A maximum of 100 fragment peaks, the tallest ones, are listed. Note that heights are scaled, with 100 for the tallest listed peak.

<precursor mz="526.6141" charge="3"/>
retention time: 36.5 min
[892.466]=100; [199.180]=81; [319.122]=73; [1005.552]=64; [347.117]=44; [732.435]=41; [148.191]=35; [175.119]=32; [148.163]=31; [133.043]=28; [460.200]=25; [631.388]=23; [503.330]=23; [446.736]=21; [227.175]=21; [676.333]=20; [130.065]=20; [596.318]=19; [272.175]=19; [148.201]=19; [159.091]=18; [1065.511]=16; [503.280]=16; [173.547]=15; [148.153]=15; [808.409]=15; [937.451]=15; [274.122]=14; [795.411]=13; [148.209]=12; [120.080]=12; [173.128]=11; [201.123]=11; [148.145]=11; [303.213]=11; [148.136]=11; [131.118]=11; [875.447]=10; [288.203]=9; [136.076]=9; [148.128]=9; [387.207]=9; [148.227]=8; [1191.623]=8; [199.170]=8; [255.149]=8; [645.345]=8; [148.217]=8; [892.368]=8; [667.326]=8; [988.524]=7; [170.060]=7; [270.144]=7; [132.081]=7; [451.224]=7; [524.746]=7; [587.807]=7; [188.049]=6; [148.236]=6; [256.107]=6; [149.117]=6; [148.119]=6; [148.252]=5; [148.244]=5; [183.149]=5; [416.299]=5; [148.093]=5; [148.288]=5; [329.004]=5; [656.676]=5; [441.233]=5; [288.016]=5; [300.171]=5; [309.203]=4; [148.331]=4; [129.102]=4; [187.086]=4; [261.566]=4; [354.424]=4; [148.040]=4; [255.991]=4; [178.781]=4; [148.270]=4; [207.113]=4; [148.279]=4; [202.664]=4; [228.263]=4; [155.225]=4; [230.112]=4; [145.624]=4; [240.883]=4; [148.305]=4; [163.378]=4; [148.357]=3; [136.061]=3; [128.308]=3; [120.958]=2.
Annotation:
mz,ion
133.04,immonium C(cam)
159.09,immonium W
173.13,int. SL-CO
175.12,y1
199.18,a2
201.12,int. SL
227.18,b2
230.11,int. TQ
272.18,int. WL-CO
274.12,int. LC[Carbamidomethyl]
300.17,int. WL
303.21,y2
319.12,int. C[Carbamidomethyl]W-CO
347.12,int. C[Carbamidomethyl]W
387.21,b3
416.30,y3
446.74,y7++
451.22,y10+++
460.20,int. LC[Carbamidomethyl]W
503.28,y8++
503.33,y4
587.81,y9-NH3++
596.32,y9++
631.39,y5
667.33,y10-H2O++
676.33,y10++
732.44,y6
875.45,y7-NH3
892.47,y7
988.52,y8-NH3
1005.55,y8
1191.62,y9
Sequence: LLC[Carbamidomethyl]WLC[Carbamidomethyl]TQSLKR [99%]
Modified residues: carbamidomethylation on C3 and carbamidomethylation on C6
Chemical formula: C69H116N20O18S2
Calculated mass: 1576.8218 Da
Mass error: -0.8 ppm
Share of listed intensity explained: 60%
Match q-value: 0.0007
Neutral mass: 1576.820 Da

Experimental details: Digest: trypsin. Which instrument? Orbitrap Fusion.